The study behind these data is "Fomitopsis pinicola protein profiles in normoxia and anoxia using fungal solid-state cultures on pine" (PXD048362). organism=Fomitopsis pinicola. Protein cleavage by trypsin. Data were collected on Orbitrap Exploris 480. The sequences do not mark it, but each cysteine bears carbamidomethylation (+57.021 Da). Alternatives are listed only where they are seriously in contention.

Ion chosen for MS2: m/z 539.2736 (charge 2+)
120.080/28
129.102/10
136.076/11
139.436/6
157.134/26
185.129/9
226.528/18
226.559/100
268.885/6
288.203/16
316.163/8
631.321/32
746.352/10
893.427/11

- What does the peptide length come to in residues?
  The peptide is 9 residues long.

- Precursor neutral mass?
  1076.533 Da, calculated as (m/z − 1.00728) × 2.

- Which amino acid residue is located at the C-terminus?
  Arginine (R)

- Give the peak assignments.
  120.080 (immonium F) | 157.134 (a2) | 185.129 (b2) | 288.203 (y2) | 316.163 (y5^2) | 631.321 (y5) | 746.352 (y6) | 893.427 (y7)

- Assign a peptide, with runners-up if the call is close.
  ALFDPMDLR
Confidence in the match: 99%

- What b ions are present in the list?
  b2.

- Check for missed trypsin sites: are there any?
  Missed sites: 0.

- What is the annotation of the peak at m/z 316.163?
  m/z 316.163 corresponds to y5^2, i.e. the last 5 residues (PMDLR), charge 2+.